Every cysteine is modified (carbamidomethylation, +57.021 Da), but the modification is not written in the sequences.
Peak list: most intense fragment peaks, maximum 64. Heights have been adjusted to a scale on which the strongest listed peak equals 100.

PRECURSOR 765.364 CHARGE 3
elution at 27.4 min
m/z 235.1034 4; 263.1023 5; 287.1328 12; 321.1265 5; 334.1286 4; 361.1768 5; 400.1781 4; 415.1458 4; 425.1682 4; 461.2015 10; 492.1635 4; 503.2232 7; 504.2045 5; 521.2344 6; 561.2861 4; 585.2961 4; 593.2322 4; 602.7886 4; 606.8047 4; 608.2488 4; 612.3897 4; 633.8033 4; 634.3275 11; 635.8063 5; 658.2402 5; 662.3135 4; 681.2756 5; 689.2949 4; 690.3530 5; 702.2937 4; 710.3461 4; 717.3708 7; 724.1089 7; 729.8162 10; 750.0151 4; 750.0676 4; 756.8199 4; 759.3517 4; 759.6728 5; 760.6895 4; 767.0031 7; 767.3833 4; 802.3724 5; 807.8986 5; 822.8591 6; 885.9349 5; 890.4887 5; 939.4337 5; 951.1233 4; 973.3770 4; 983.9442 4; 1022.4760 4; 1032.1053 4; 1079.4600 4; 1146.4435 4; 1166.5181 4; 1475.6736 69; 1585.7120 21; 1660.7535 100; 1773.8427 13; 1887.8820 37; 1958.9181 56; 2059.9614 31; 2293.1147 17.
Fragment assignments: y5 at 612.3897, y7 +YD at 890.4887, y12 at 1475.6736, y13^2 +Q at 802.3724, y14 +G at 1660.7535, y15 +L at 1773.8427, y16 +N at 1887.8820, y17 +A at 1958.9181, y18 +T at 2059.9614, b2 +AY at 235.1034, b5 +TAN at 521.2344, b6 +L at 634.3275, y12-NH3^2 at 729.8162, y13-H2O at 1585.7120, b5-H2O at 503.2232, b5-NH3 at 504.2045, precursor-H2O^3 at 759.3517, precursor-NH3^3 at 759.6728, internal-TAN at 287.1328
First choice: AYTANLGQPDEEDYDAIPRR (prob. 90%)
Mods: none
Formula: C98H148N28O36
Monoisotopic mass: 2293.0611 Da
Share of listed intensity explained: 65%
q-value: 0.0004
Protein match: Argininosuccinate synthase (argG, Q8X9M0)
Residues: 40-59
Protein's organism: Escherichia coli
Residues the ladder does not order: A1-Y2, P9-D13, Y14-D15, A16-R20

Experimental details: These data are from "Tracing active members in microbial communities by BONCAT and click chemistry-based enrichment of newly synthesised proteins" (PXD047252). Species listed for the study: Saccharomyces cerevisiae and Escherichia coli str. K-12 substr. W3110. Proteolysis: trypsin. MS used: Bruker Daltonics timsTOF series.